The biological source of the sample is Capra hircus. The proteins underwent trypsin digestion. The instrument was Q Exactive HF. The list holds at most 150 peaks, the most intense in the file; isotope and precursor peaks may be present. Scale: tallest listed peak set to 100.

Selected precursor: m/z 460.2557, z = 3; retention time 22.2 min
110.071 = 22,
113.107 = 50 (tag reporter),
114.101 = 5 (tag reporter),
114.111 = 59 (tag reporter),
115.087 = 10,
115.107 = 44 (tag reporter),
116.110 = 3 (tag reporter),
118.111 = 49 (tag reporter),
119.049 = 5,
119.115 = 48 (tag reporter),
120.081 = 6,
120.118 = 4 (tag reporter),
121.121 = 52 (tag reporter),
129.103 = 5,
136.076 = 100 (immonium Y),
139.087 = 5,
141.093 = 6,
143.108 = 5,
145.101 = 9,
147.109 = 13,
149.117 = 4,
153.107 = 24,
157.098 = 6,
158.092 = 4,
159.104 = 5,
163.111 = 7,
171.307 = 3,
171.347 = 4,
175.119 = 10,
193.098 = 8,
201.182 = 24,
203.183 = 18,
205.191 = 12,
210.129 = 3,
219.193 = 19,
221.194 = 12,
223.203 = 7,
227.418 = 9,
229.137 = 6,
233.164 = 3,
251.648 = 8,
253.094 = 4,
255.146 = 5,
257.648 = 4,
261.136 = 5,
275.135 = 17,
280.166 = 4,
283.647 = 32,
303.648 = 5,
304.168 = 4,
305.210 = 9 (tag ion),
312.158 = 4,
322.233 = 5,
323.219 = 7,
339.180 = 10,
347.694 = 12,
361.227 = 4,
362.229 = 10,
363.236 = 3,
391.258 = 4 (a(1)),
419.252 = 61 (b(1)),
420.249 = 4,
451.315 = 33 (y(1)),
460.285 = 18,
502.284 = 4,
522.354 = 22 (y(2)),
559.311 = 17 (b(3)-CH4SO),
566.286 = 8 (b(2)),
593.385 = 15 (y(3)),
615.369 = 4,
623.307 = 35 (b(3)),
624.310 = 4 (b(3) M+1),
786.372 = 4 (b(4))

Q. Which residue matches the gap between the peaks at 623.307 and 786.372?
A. The separation is 163.065, consistent with tyrosine (Y) at residue mass 163.063.

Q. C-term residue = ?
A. Lysine, K.

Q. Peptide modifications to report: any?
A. Yes - an iTRAQ 8-plex tag on the N-terminus, oxidation on M2 and an iTRAQ 8-plex tag on K7.

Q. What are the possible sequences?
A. {"[+304.2054]-NM[+15.9949]GYAAK[+304.2054]": 0.99}

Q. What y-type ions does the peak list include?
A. y1, y2 and y3.